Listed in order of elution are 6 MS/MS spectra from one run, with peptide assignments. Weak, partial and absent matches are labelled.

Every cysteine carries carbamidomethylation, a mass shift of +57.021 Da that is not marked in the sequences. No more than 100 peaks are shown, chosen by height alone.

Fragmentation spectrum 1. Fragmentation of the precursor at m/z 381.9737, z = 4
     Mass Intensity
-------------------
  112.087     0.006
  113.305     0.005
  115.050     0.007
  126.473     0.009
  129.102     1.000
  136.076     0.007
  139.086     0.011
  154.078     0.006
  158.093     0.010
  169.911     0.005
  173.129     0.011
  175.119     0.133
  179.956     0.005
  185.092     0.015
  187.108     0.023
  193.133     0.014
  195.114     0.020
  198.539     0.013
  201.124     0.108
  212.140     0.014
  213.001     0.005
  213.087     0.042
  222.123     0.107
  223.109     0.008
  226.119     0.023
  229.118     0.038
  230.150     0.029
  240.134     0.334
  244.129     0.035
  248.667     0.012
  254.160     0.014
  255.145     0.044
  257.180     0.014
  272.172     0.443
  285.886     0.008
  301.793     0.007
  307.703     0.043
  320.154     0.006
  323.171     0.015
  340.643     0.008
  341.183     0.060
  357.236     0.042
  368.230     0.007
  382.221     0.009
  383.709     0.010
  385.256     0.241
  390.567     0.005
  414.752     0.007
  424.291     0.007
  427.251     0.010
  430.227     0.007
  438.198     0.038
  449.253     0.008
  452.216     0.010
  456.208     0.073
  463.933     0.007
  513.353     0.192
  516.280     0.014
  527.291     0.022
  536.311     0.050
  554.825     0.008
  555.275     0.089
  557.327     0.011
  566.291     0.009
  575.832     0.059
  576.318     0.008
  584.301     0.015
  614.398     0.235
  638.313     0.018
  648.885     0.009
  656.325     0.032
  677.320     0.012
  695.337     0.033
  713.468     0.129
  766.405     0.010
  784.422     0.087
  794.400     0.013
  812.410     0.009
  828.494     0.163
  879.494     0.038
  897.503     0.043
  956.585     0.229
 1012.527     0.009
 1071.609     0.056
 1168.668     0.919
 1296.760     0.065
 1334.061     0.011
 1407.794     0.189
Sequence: not identified

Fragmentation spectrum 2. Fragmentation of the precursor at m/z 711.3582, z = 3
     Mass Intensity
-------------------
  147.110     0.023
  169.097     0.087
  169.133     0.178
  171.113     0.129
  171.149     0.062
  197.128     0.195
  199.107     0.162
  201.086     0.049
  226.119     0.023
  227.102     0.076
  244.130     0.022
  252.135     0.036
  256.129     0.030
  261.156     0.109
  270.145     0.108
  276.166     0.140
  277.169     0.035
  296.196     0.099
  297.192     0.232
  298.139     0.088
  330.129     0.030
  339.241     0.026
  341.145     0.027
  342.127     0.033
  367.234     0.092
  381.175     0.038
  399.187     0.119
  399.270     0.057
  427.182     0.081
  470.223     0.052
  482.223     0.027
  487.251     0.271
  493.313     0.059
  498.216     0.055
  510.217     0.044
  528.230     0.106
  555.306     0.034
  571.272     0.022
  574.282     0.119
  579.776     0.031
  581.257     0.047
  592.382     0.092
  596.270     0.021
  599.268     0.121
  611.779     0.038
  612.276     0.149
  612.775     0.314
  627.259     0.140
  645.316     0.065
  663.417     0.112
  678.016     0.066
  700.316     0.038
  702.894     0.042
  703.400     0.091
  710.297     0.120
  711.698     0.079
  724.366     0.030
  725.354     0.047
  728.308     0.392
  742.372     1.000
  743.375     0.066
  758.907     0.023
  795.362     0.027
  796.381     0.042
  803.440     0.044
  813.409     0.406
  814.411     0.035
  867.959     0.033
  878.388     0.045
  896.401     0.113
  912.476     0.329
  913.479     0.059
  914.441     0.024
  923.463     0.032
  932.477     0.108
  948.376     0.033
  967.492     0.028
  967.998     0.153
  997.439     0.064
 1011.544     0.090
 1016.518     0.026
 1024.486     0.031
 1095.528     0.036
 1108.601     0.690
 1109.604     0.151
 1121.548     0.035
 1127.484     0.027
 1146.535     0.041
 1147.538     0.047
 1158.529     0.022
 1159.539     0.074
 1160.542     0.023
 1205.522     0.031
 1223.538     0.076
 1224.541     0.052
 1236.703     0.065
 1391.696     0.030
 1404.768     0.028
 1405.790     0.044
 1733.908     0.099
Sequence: unassigned

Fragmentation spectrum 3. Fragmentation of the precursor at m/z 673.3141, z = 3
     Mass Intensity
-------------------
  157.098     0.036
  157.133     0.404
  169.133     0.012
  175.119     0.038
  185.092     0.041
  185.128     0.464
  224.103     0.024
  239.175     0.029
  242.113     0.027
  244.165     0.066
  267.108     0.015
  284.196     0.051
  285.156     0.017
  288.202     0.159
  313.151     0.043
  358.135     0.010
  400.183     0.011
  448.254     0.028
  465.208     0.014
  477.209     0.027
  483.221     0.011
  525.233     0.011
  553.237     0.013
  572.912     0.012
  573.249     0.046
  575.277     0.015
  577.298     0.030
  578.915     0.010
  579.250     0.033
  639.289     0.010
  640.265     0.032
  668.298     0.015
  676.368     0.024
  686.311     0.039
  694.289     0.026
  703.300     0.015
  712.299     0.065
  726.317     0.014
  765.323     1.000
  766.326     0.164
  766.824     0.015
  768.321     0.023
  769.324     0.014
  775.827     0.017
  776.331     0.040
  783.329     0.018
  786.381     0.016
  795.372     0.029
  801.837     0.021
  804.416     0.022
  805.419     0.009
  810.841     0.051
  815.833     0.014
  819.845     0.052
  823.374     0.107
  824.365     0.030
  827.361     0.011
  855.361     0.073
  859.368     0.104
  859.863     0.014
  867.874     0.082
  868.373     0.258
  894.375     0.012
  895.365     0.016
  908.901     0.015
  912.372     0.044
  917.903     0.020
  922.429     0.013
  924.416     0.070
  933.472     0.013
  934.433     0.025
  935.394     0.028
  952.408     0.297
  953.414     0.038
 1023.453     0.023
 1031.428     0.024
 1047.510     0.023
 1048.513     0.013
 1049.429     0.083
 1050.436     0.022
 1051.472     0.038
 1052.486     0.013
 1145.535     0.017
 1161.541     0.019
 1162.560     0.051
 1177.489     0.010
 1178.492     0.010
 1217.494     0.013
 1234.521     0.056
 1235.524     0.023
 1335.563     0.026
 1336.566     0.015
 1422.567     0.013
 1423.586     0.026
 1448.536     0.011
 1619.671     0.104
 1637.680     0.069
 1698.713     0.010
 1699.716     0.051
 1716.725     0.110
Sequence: unassigned
A peptide near this m/z would explain some peaks: AINNEQVEGFPK/2 at m/z 673.34, with 185.128 b2, 244.165 y2, 448.254 y4, 577.298 y5, 676.368 y6, 933.472 y8, 1047.510 y9

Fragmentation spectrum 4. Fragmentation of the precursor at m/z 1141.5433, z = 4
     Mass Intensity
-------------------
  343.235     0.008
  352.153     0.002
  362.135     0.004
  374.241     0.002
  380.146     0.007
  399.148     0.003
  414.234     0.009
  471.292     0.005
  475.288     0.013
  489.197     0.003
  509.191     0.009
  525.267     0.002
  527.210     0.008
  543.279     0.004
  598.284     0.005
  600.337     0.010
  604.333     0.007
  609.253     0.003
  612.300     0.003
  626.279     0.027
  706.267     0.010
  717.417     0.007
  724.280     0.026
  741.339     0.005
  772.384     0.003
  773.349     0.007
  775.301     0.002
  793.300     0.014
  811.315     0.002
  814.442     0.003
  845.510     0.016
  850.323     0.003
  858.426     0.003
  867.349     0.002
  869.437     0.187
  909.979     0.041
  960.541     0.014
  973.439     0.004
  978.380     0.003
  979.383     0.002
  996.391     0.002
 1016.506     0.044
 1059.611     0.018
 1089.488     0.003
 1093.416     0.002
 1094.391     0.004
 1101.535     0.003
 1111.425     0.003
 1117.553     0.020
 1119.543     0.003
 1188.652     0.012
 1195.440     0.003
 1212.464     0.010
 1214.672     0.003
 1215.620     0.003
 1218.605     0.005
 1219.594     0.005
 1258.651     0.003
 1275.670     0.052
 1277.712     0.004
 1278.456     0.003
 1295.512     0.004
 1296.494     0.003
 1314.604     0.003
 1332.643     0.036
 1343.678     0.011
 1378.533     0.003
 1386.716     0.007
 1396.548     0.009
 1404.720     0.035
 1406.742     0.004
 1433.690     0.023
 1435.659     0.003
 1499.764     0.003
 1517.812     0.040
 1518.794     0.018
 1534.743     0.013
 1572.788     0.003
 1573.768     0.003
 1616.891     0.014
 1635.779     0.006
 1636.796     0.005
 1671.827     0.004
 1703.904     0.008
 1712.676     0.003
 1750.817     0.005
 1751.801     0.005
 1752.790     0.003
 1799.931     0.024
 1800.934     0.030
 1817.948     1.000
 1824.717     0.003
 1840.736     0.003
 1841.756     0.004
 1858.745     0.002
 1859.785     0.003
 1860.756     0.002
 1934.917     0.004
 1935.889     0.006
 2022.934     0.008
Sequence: unknown

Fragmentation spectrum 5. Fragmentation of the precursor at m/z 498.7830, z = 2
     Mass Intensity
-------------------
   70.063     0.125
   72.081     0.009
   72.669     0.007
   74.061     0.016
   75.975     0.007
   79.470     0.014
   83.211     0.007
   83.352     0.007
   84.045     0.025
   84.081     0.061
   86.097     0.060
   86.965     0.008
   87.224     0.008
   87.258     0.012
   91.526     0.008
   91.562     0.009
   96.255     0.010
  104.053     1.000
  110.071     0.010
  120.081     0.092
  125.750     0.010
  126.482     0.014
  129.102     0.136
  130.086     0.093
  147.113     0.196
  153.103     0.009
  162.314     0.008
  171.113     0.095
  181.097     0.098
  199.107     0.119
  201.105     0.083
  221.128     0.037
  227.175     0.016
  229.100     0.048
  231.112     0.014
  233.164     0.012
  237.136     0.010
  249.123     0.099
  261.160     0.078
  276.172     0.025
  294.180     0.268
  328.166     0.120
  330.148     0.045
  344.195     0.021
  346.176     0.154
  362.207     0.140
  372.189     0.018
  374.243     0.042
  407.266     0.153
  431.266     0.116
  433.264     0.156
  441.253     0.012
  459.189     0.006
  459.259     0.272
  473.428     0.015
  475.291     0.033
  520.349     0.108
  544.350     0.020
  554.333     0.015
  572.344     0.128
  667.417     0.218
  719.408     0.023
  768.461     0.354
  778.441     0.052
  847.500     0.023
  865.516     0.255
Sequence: none found

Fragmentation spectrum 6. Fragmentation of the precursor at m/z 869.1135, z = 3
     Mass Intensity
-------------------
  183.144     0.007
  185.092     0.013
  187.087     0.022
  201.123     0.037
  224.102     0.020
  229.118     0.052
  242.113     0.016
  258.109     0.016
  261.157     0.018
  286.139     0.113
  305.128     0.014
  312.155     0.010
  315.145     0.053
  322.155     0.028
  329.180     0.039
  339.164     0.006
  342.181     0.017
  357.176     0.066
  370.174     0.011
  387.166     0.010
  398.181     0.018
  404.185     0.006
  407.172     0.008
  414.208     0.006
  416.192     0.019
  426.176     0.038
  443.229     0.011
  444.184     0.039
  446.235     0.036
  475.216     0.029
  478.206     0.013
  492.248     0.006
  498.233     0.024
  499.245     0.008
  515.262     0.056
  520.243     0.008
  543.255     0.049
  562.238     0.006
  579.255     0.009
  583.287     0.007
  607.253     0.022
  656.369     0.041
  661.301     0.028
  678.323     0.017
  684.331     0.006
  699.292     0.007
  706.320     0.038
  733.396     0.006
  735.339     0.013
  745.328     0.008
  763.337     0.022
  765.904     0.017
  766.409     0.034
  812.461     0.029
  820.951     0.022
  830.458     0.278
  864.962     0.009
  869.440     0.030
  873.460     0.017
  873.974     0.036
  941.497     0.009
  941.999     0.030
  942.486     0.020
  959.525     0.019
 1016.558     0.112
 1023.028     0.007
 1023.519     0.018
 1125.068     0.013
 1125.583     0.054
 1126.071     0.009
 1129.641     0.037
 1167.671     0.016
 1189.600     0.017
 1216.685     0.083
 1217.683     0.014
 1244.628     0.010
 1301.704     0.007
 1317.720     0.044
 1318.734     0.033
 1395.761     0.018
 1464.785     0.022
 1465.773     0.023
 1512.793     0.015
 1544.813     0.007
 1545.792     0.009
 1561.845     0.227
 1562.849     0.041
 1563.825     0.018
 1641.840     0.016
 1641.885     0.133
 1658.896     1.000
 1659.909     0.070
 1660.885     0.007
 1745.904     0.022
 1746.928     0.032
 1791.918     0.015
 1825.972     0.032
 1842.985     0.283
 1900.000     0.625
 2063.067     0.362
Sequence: no reliable match

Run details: In terms of species, the sample is from Sordaria macrospora. Recorded for this sample: strain: R19027 (wild type); genotype: wild type; genome: PRJNA391581; material: mycelium; time: 7 days; medium: BMM liquid medium; method: trypsin digestion, pH 8. The proteins had been digested by trypsin.